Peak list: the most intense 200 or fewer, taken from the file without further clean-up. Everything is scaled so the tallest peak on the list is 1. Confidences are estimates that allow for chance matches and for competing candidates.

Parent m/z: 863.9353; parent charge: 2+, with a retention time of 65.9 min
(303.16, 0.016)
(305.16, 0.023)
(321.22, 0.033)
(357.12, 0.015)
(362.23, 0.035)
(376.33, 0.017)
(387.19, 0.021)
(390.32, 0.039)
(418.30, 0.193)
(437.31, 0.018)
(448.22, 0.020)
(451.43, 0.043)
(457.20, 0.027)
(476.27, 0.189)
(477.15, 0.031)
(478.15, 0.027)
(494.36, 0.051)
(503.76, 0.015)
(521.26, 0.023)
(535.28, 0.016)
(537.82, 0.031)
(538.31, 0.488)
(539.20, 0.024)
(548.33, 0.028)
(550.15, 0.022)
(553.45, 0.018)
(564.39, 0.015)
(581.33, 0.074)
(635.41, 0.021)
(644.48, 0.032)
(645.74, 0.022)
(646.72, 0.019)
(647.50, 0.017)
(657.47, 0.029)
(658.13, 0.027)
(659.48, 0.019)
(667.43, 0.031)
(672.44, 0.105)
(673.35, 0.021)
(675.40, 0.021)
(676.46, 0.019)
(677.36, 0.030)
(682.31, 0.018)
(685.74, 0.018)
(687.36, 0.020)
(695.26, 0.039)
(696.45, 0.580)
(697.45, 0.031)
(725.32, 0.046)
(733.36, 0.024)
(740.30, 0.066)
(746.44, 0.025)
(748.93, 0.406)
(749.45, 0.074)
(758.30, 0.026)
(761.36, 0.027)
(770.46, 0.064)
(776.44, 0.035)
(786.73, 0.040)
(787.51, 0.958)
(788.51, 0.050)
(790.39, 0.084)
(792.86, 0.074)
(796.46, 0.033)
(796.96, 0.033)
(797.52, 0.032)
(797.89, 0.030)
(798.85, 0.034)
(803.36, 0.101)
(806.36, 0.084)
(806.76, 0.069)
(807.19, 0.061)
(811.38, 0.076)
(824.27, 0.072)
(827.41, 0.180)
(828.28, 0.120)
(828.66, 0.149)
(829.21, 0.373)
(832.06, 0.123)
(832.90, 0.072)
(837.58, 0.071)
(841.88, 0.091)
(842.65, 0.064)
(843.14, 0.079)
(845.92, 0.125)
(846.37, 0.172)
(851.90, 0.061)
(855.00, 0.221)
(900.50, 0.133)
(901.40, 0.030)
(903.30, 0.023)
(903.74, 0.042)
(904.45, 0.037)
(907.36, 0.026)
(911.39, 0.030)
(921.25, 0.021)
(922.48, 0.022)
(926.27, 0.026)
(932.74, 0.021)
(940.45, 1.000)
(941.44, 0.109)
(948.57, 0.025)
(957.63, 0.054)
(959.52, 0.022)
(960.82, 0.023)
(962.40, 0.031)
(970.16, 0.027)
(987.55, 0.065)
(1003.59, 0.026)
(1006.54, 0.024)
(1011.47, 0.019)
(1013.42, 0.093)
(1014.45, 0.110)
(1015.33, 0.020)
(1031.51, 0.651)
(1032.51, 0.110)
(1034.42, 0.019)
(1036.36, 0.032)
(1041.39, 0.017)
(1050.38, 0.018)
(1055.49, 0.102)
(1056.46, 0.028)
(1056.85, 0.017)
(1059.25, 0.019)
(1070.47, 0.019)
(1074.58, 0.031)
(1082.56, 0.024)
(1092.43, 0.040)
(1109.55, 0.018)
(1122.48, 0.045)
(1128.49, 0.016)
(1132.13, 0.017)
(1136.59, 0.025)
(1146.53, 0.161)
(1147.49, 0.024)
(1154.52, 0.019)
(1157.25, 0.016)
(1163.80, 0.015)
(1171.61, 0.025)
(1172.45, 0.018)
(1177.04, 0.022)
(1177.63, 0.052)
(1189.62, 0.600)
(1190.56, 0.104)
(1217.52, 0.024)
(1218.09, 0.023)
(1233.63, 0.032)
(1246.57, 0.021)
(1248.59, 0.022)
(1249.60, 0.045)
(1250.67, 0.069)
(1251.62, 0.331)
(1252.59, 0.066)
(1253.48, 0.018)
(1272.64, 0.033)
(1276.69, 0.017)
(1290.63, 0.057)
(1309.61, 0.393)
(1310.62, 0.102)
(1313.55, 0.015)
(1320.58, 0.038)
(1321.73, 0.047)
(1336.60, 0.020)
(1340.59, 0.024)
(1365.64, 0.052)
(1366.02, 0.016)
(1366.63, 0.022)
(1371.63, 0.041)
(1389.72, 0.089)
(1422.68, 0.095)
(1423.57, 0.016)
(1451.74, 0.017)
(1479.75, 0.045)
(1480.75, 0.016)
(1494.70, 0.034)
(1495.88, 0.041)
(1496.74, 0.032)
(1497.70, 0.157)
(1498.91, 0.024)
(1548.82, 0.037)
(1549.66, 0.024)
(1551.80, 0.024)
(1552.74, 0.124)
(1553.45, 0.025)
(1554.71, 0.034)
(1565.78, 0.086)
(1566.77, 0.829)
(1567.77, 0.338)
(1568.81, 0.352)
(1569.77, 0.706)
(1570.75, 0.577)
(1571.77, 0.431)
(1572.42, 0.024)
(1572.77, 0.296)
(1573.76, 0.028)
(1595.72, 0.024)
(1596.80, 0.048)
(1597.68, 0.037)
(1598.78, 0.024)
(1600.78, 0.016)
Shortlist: {"[+304.2071]-LYDQYSDTVYR": "99%"}
Formula: C72[13C]7H116N16[15N]2O25
Calculated mass: 1725.8535 Da
Backbone bonds with an ion: 9 of 10
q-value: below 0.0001
Precursor neutral mass: 1725.856 Da
Stretches of unproven order: Q4-Y5
Peak identities: y2-NH3 at 321.22, a1 at 390.32, b1 at 418.30, y3 at 437.31, y4-NH3 at 521.26, y4 at 538.31, y4 iso1 at 539.20, b2 at 581.33, y5-H2O at 635.41, b3 at 696.45, b3 iso1 at 697.45, y6 at 740.30, a4 at 796.46, b4-H2O at 806.36, precursor-H2O++ at 855.00, b5 at 987.55, y8-H2O at 1013.42, y8-NH3 at 1014.45, y8-NH3 iso1 at 1015.33, y8 at 1031.51, y8 iso1 at 1032.51, b6 at 1074.58, y9 at 1146.53, y9 iso1 at 1147.49, b7-H2O at 1171.61, b7-H2O iso1 at 1172.45, b7 at 1189.62, b7 iso1 at 1190.56, b8-H2O at 1272.64, b8 at 1290.63, y10 at 1309.61, y10 iso1 at 1310.62, b9 at 1389.72, b10 at 1552.74

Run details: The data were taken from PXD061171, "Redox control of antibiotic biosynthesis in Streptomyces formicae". Sample: Streptomyces formicae. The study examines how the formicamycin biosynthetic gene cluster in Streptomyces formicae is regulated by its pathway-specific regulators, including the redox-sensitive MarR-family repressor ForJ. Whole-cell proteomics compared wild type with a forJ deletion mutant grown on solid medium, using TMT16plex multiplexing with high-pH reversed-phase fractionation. Conditions of this sample: material: whole-cell biomass; medium: SFM agar; time: 5 days growth. The protease used was trypsin. Measured on Orbitrap Eclipse (CID). Fragment masses are of low resolution, good to about 0.5 m/z.